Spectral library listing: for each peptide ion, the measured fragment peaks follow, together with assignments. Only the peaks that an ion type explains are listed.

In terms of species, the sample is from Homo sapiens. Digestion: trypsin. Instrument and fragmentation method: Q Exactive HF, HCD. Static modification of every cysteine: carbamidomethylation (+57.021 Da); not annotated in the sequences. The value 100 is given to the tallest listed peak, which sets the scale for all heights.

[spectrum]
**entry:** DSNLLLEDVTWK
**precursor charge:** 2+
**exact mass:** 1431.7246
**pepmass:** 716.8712
|m/z|intensità|assegnazione|
|---:|---:|---:|
|129.102|9|y1-H2O|
|130.086|13|y1-NH3|
|147.113|19|y1|
|159.092|12|Imm-W|
|200.139|16|NL-CO internal|
|203.066|13|b2|
|228.134|11|NL internal|
|289.114|10|a3|
|299.099|24|b3-H2O|
|317.109|74|b3|
|333.192|30|y2|
|341.218|7|NLL internal|
|402.199|24|a4|
|430.194|51|b4|
|434.240|31|y3|
|526.250|8|b5-NH3|
|533.310|17|y4|
|543.277|12|b5|
|648.333|23|y5|
|777.379|47|y6|
|890.461|100|y7|
|1003.545|77|y8|
|1116.625|12|y9|
Reliability: 0.99